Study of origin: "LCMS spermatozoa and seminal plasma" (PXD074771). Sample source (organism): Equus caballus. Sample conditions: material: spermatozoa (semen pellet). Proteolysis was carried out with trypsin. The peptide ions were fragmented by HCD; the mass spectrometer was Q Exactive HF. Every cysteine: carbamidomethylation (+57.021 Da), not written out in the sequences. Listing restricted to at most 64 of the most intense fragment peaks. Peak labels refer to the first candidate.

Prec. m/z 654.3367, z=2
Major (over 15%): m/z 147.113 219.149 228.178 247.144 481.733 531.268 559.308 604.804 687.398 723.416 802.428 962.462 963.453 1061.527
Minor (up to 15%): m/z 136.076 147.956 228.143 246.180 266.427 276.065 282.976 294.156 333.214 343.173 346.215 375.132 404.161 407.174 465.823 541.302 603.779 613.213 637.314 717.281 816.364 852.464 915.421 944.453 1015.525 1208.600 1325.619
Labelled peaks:
- 147.113: y1
- 246.180: y2
- 333.214: y3
- 559.308: y5
- 687.398: y6
- 802.428: y7
- 962.462: y8
- 481.733: y8 2+
- 1061.527: y9
- 531.268: y9 2+
- 1208.600: y10
- 604.804: y10 2+
- 247.144: b2
- 346.215: b3
- 541.302: y5-H2O
- 944.453: y8-H2O
- 219.149: a2
- 276.065: internal CD
- 375.132: internal VCD
- 404.161: internal CDK
- 407.174: internal FVC
Possible peptides:
- VFVCDKPESVK, probability 99%
Elemental formula: C58H94N14O18S | Calculated monoisotopic mass: 1306.6591 Da | Intensity explained: 77% | Bond coverage: 9 of 10 | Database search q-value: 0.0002 | Residues the ladder does not order: P7-E8